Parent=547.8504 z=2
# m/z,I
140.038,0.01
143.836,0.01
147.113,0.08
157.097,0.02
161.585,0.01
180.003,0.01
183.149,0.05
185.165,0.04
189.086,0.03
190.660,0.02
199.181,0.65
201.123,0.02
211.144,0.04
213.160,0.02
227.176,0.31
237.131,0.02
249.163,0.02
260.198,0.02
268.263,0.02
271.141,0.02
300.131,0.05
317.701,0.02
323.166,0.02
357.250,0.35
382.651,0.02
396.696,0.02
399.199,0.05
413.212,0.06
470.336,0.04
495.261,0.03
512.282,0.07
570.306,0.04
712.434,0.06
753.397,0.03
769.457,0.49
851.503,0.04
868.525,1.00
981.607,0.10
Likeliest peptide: IIVGNQLPIK
Match confidence: very high, 99%
Mods: none
Calculated monoisotopic mass: 1093.6859 Da
Error: +0.3 ppm
Bonds covered: 8 of 9
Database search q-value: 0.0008
Protein: Alpha,alpha-trehalose-phosphate synthase [UDP-forming] 5 (TPS5, O23617)
Protein positions: 63-72
Organism: Arabidopsis thaliana
Cleavage: one end was not made by the enzyme
Residues whose order the peaks leave open: N5-Q6
Assignments:
868.525	y8
199.181	a2
769.457	y7
357.250	y3
227.176	b2
981.607	y9
147.113	y1
712.434	y6
413.212	int(GNQL)
183.149	int(LP-CO)
300.131	int(GNQ)
399.199	int(VGNQ)
851.503	y8-NH3
185.165	int(IV-CO)
470.336	y4
211.144	int(LP)
260.198	y2
271.141	int(VGN)
213.160	int(IV)
157.097	int(VG)

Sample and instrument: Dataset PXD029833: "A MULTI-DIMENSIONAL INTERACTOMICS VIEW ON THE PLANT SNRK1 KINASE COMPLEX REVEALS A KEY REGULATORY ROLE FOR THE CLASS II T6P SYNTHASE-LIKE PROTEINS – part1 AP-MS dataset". Species: Arabidopsis thaliana. The proteins had been digested by trypsin.